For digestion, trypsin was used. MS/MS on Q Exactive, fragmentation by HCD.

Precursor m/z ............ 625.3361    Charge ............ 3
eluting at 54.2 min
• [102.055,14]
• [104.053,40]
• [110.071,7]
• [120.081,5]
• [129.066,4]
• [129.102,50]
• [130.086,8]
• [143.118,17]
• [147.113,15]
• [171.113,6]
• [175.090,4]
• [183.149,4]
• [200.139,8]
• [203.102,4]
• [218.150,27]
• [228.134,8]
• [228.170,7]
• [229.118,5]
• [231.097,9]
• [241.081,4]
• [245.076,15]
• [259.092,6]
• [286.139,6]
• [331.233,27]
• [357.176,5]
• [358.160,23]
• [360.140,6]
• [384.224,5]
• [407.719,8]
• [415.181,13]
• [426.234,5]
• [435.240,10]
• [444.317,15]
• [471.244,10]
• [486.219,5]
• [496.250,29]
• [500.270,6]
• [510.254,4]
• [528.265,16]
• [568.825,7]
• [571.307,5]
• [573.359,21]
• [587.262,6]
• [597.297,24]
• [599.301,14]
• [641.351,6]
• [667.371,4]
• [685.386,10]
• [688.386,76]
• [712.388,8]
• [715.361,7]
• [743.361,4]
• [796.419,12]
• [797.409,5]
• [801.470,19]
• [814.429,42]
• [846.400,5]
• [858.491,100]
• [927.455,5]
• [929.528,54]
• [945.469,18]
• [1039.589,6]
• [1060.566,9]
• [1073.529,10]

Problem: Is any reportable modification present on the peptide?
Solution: No modifications to list.

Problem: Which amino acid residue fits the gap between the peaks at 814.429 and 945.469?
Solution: Observed 131.040, residue mass 131.040, matched to methionine (M).

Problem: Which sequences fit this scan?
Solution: VKNLTEEMAGLDEIIAK (prob. 99%)

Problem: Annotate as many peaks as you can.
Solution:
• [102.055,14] [E immonium]
• [104.053,40] [M immonium]
• [110.071,7] [?]
• [120.081,5] [?]
• [129.066,4] [internal AG]
• [129.102,50] [y1-H2O]
• [130.086,8] [y1-NH3]
• [143.118,17] [internal GL-CO]
• [147.113,15] [y1]
• [171.113,6] [internal GL]
• [175.090,4] [?]
• [183.149,4] [?]
• [200.139,8] [y2-H2O]
• [203.102,4] [internal TE-CO]
• [218.150,27] [y2]
• [228.134,8] [internal NL]
• [228.170,7] [b2]
• [229.118,5] [internal LD]
• [231.097,9] [internal TE]
• [241.081,4] [internal EE-H2O]
• [245.076,15] [internal DE]
• [259.092,6] [internal EE]
• [286.139,6] [internal GLD]
• [331.233,27] [y3]
• [357.176,5] [internal AGLD]
• [358.160,23] [internal LDE]
• [360.140,6] [internal TEE]
• [384.224,5] [?]
• [407.719,8] [b7²⁺]
• [415.181,13] [internal GLDE]
• [426.234,5] [?]
• [435.240,10] [?]
• [444.317,15] [y4]
• [471.244,10] [internal LDEI]
• [486.219,5] [?]
• [496.250,29] [?]
• [500.270,6] [?]
• [510.254,4] [?]
• [528.265,16] [b10-H2O²⁺]
• [568.825,7] [?]
• [571.307,5] [?]
• [573.359,21] [y5]
• [587.262,6] [?]
• [597.297,24] [?]
• [599.301,14] [?]
• [641.351,6] [?]
• [667.371,4] [b6-H2O]
• [685.386,10] [b6]
• [688.386,76] [y6]
• [712.388,8] [?]
• [715.361,7] [?]
• [743.361,4] [?]
• [796.419,12] [b7-H2O]
• [797.409,5] [b7-NH3]
• [801.470,19] [y7]
• [814.429,42] [b7]
• [846.400,5] [?]
• [858.491,100] [y8]
• [927.455,5] [b8-H2O]
• [929.528,54] [y9]
• [945.469,18] [b8]
• [1039.589,6] [?]
• [1060.566,9] [y10]
• [1073.529,10] [b10]

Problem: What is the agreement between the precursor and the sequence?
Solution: -0.1 ppm, based on a calculated m/z of 625.3362.

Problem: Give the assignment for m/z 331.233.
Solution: That's y3 at m/z 331.233, in other words the last 3 residues (IAK), charge 1+.

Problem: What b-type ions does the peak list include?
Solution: b2, b6, b7, b8 and b10.